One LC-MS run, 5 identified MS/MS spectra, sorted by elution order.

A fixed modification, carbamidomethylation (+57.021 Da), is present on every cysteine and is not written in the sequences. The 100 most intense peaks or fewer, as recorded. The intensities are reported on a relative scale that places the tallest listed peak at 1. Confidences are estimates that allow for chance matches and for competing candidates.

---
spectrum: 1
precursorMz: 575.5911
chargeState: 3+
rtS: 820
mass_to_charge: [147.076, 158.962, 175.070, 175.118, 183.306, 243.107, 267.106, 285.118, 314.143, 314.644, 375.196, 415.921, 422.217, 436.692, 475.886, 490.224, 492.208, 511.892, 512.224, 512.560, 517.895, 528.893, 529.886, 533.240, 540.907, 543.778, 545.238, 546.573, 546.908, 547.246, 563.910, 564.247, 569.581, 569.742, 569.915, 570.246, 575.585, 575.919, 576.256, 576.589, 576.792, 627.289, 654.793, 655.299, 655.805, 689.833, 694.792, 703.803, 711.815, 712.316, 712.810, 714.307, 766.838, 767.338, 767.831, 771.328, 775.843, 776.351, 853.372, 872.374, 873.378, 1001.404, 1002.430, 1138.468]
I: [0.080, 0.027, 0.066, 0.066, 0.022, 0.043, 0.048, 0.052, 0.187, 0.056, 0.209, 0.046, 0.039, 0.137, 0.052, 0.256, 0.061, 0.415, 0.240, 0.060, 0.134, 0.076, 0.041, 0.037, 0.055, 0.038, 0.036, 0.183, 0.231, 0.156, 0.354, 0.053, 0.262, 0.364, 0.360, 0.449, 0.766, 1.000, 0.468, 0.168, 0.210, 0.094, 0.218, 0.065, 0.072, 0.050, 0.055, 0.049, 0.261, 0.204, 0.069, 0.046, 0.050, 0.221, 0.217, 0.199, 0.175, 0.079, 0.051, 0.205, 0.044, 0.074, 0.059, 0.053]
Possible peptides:
- SSQNK(+42.01)HETGSHDAER	confident
Calculated monoisotopic mass: 1723.7510 Da; Precursor error: +0.3 ppm; Bond coverage: 12 of 14; Order taken from the database: H6-E7, A13-E14
Peak assignments: 147.08 (a2); 175.07 (b2); 175.12 (y1); 243.11 (int(QN)); 267.11 (int(HE)); 285.12 (b3-H2O); 314.14 (y5²⁺); 314.64 (y5²⁺ 13C); 375.20 (y3); 436.69 (y8²⁺); 490.22 (y4); 492.21 (y9-H2O²⁺); 546.57 (y14³⁺); 546.91 (y14³⁺ 13C); 547.25 (y14³⁺ 13C2); 569.58 (precursor-H2O³⁺); 569.74 (y10²⁺); 569.92 (precursor-NH3³⁺); 570.25 (b5-NH3); 575.59 (precursor³⁺); 575.92 (precursor³⁺ 13C); 576.26 (precursor³⁺ 13C2); 576.59 (precursor³⁺ 13C3); 654.79 (y11²⁺); 655.30 (y11²⁺ 13C); 655.81 (y11²⁺ 13C2); 711.82 (y12²⁺); 712.32 (y12²⁺ 13C); 714.31 (y6); 766.84 (y13-H2O²⁺); 767.34 (y13-NH3²⁺); 771.33 (y7); 775.84 (y13²⁺); 776.35 (y13²⁺ 13C); 853.37 (b7); 872.37 (y8); 873.38 (y8 13C); 1138.47 (y10)

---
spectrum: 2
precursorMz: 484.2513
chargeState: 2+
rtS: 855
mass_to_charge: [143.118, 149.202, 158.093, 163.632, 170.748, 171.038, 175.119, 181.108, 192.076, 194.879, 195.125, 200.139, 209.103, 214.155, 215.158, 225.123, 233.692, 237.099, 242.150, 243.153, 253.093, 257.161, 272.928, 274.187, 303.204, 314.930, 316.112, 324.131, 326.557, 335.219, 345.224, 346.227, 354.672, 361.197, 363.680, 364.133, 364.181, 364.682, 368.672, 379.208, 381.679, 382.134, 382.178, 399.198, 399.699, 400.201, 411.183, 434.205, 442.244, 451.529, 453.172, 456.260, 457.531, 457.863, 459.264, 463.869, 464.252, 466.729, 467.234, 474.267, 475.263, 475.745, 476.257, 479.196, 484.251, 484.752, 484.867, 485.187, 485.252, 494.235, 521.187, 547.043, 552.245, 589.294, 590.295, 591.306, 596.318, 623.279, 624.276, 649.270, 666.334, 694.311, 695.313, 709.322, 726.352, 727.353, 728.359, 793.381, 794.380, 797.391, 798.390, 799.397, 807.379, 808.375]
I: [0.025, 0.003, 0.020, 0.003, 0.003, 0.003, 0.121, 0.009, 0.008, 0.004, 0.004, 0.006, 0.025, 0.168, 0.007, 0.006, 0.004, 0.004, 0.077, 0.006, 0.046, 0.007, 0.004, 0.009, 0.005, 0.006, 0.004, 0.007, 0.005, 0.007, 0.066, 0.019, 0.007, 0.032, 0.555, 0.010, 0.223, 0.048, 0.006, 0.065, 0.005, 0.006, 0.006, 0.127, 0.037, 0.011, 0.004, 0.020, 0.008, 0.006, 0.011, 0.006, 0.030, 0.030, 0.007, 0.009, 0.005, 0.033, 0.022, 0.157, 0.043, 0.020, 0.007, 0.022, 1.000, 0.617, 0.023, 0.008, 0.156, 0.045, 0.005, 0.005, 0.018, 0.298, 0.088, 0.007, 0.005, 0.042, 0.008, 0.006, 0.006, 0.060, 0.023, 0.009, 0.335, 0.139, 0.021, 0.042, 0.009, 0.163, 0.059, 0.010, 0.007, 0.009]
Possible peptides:
- (+42.01)-KAHDEAVR	confident
Calculated monoisotopic mass: 966.4883 Da; Precursor error: -0.3 ppm; Bond coverage: 7 of 7; Order taken from the database: none
Peak assignments: 143.12 (a1); 158.09 (y1-NH3); 175.12 (y1); 181.11 (int(AH-CO)); 209.10 (int(AH)); 214.16 (a2); 215.16 (a2 13C); 225.12 (b2-NH3); 242.15 (b2); 243.15 (b2 13C); 253.09 (int(HD)); 257.16 (y2-NH3); 274.19 (y2); 316.11 (int(DEA)); 324.13 (int(AHD)); 345.22 (y3); 346.23 (y3 13C); 354.67 (y6-H2O²⁺); 361.20 (b3-H2O); 363.68 (y6²⁺); 364.18 (y6²⁺ 13C); 364.68 (y6²⁺ 13C2); 379.21 (b3); 382.13 (int(HDE)); 399.20 (y7²⁺); 399.70 (y7²⁺ 13C); 400.20 (y7²⁺ 13C2); 453.17 (int(AHDE)); 456.26 (y4-H2O); 474.27 (y4); 484.25 (precursor²⁺); 484.75 (precursor²⁺ 13C); 485.25 (precursor²⁺ 13C2); 494.24 (b4); 589.29 (y5); 590.30 (y5 13C); 623.28 (b5); 694.31 (b6); 695.31 (b6 13C); 709.32 (y6-NH3); 726.35 (y6); 727.35 (y6 13C); 728.36 (y6 13C2); 793.38 (b7); 794.38 (b7 13C); 797.39 (y7); 798.39 (y7 13C); 799.40 (y7 13C2)

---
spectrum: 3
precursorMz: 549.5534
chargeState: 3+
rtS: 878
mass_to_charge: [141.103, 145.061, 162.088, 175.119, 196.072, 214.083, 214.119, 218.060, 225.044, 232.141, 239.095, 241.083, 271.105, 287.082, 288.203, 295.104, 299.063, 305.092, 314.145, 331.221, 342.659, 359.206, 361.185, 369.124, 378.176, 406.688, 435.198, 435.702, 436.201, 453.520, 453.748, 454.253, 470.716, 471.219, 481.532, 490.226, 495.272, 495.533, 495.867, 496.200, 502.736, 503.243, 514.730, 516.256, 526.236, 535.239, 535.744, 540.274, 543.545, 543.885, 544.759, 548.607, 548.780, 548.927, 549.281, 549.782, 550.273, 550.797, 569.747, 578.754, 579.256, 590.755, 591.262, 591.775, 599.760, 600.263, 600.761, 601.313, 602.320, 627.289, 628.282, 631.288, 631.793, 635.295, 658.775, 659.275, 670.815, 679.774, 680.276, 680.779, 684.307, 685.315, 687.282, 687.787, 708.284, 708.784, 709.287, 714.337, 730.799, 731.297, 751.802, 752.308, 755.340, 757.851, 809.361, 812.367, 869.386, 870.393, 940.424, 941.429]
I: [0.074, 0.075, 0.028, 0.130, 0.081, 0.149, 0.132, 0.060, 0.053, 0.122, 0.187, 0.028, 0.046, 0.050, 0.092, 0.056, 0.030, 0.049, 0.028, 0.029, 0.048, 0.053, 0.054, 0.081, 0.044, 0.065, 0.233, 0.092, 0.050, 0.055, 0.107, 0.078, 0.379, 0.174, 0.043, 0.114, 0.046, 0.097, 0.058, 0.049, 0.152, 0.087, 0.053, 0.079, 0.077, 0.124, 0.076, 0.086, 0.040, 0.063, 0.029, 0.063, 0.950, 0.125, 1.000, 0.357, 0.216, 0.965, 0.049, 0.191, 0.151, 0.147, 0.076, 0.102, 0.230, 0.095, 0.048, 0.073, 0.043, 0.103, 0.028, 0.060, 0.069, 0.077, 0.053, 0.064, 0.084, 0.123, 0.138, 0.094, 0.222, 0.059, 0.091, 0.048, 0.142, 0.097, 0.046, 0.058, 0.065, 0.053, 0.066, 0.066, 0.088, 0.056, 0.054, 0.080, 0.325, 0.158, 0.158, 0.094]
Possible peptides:
- (+42.01)-GSSGCSEAGGAGHEEGR	confident
Calculated monoisotopic mass: 1645.6387 Da; Precursor error: -0.2 ppm; Bond coverage: 15 of 16; Order taken from the database: G1-S2
Peak assignments: 145.06 (int(SG)); 175.12 (y1); 218.06 (int(GC)); 232.14 (y2); 287.08 (int(SGC-H2O)); 305.09 (int(SGC)); 314.15 (y5²⁺); 342.66 (y6²⁺); 361.19 (y3); 378.18 (y7²⁺); 406.69 (y8²⁺); 435.20 (y9²⁺); 435.70 (y9²⁺ 13C); 436.20 (y9²⁺ 13C2); 470.72 (y10²⁺); 471.22 (y10²⁺ 13C); 490.23 (y4); 526.24 (y11-H2O²⁺); 535.24 (y11²⁺); 535.74 (y11²⁺ 13C); 543.55 (precursor-H2O³⁺); 543.89 (precursor-NH3³⁺); 569.75 (y12-H2O²⁺); 578.75 (y12²⁺); 579.26 (y12²⁺ 13C); 627.29 (y5); 658.78 (y13²⁺); 659.28 (y13²⁺ 13C); 684.31 (y6); 685.32 (y6 13C); 687.28 (y14²⁺); 687.79 (y14²⁺ 13C); 730.80 (y15²⁺); 731.30 (y15²⁺ 13C); 755.34 (y7); 812.37 (y8); 869.39 (y9); 870.39 (y9 13C); 940.42 (y10); 941.43 (y10 13C)

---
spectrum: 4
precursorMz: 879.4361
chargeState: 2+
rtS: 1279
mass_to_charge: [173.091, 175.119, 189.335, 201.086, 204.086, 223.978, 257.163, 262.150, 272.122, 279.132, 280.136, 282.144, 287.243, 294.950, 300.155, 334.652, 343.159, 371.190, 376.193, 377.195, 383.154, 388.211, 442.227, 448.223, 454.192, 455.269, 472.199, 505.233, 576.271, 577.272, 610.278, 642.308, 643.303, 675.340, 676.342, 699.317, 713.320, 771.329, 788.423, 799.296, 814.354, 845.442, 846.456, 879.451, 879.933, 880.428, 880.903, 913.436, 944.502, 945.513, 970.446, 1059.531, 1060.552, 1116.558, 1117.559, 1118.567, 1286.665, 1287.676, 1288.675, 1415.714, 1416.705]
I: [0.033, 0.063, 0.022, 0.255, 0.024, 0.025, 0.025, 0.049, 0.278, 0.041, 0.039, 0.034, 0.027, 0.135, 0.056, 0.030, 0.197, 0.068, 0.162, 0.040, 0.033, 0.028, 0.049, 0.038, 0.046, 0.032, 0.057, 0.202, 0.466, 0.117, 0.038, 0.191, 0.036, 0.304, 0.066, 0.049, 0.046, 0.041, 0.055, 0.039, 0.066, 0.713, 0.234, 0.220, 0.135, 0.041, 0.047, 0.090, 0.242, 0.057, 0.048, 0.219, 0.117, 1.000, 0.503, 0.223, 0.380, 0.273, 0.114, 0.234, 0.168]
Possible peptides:
- AEAAEK(+42.01)GDVGLVAENSR	confident
Calculated monoisotopic mass: 1756.8592 Da; Precursor error: -0.9 ppm; Bond coverage: 15 of 16; Order taken from the database: A1-E2
Peak assignments: 173.09 (a2); 175.12 (y1); 201.09 (b2); 262.15 (y2); 272.12 (b3); 282.14 (int(EK(+42.01)-H2O)); 300.16 (int(EK(+42.01))); 343.16 (b4); 371.19 (int(AEK(+42.01))); 376.19 (y3); 377.20 (y3 13C); 442.23 (int(AAEK(+42.01))); 454.19 (b5-H2O); 472.20 (b5); 505.23 (y4); 576.27 (y5); 577.27 (y5 13C); 642.31 (b6); 675.34 (y6); 676.34 (y6 13C); 788.42 (y7); 814.35 (b8); 845.44 (y8); 944.50 (y9); 945.51 (y9 13C); 970.45 (b10); 1059.53 (y10); 1116.56 (y11); 1117.56 (y11 13C); 1118.57 (y11 13C2); 1286.67 (y12); 1287.68 (y12 13C); 1288.68 (y12 13C2); 1415.71 (y13)

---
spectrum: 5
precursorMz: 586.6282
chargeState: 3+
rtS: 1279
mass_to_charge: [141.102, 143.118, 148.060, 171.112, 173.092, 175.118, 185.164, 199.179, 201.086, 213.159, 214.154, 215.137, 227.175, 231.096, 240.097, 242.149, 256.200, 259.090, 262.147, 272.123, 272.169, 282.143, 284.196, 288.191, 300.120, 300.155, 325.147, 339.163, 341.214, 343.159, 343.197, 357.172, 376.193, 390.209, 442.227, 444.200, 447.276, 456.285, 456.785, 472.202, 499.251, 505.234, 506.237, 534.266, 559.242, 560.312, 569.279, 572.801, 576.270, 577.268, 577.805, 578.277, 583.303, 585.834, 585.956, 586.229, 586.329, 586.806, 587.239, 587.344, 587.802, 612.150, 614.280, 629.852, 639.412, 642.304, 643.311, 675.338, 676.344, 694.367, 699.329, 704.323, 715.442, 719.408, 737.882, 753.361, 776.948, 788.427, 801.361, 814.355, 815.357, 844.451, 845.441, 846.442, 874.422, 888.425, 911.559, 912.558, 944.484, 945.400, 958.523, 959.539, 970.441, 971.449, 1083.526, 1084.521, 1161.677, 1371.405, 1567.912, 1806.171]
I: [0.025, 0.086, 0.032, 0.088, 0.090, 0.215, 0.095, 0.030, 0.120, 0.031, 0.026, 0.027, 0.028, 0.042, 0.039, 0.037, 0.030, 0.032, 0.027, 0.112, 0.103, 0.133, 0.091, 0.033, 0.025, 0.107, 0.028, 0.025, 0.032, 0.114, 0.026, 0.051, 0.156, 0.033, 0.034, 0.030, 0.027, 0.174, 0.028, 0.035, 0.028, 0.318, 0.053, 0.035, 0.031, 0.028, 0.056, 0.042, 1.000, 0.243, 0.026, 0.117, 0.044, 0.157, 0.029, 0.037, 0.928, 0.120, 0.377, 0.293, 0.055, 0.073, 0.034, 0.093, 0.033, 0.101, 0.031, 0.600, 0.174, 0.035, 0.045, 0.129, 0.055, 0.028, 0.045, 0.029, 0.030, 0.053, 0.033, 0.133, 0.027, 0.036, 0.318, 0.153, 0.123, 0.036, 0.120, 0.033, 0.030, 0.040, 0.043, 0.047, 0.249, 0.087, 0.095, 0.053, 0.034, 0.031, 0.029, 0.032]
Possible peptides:
- AEAAEK(+42.01)GDVGLVAENSR	confident
Calculated monoisotopic mass: 1756.8592 Da; Precursor error: +2.1 ppm; Bond coverage: 15 of 16; Order taken from the database: A1-E2
Peak assignments: 143.12 (Imm-K(ac)); 171.11 (int(GL)); 173.09 (a2); 175.12 (y1); 185.16 (int(LV-CO)); 201.09 (b2); 213.16 (int(LV)); 262.15 (y2); 272.12 (b3); 282.14 (int(EK(+42.01)-H2O)); 284.20 (int(LVA)); 300.16 (int(EK(+42.01))); 325.15 (b4-H2O); 339.16 (int(EK(+42.01)G-H2O)); 341.21 (int(GLVA)); 343.16 (b4); 357.17 (int(EK(+42.01)G)); 376.19 (y3); 442.23 (int(AAEK(+42.01))); 472.20 (b5); 505.23 (y4); 506.24 (y4 13C); 559.24 (y5-NH3); 576.27 (y5); 642.30 (b6); 643.31 (b6 13C); 675.34 (y6); 676.34 (y6 13C); 699.33 (b7); 788.43 (y7); 814.36 (b8); 815.36 (b8 13C); 845.44 (y8); 846.44 (y8 13C); 970.44 (b10); 971.45 (b10 13C); 1083.53 (b11); 1084.52 (b11 13C)

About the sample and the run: The sample comes from Homo sapiens. Protein amino groups acetylated, ubiquitin removed by USP2 catalytic core, freed lysine amines chemically tagged; ubiquitinated peptides isolated by COFRADIC fractionation; LC-MS/MS on Q Exactive. The sample: run type: fraction series; strain: Jurkat; material: cell lysate; extract: ubiquitinated peptides (COFRADIC enrichment); method: Q Exactive. Digest: trypsin. Which fragmentation method? HCD.